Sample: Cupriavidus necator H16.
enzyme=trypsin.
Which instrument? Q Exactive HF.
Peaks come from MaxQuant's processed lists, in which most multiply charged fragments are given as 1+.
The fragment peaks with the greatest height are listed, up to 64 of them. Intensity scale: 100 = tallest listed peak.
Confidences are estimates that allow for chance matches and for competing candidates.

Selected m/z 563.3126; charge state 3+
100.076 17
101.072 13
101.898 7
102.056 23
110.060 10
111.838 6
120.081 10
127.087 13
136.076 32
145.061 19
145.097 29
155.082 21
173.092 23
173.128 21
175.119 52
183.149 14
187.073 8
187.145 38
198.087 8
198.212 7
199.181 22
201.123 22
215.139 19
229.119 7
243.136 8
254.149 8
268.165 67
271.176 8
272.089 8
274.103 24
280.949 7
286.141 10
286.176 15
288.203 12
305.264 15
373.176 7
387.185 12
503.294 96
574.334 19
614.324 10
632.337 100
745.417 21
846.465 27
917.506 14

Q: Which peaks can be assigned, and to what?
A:
175.119,y1 +R
288.203,y2 +L
503.294,y5 +GSA
632.337,y6 +E
745.417,y7 +I
846.465,y8 +T
917.506,y9 +A
173.092,b2 +AT
286.176,b3 +L
271.176,y2-NH3
614.324,y6-H2O
155.082,b2-H2O
268.165,b3-H2O
145.097,a2
145.061,internal SG
173.128,internal LS-CO
187.073,internal GE
187.145,internal TL-CO
201.123,internal LS
215.139,internal TL
229.119,internal EV
243.136,internal IE
274.103,internal SGE
286.141,internal GEV
387.185,internal LSGE
102.056,immonium E

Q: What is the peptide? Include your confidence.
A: ATLLSGEVATIEGSALR
Conf.: very high, 99%
Not ruled out: none in contention

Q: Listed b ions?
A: b2 and b3.